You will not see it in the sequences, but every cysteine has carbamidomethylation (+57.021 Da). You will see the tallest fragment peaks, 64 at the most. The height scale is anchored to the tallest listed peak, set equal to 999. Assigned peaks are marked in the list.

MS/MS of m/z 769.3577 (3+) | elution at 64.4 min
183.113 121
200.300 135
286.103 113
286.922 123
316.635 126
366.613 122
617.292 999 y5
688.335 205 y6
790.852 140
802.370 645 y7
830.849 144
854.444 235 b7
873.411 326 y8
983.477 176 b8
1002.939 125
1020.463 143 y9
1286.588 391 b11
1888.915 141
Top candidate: KFYQTSVESTDFANAPEESR
Probability: 0.90
Runners-up: nothing close
Precursor error: +0.6 ppm
Matched intensity: 71%
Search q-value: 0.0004
Neutral mass: 2305.051 Da
Residues whose order the peaks leave open: K1-V7, S9-D11, P16-R20

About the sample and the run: Digestion enzyme: trypsin. Instrument used: Orbitrap Exploris 480. Fragmentation used: HCD.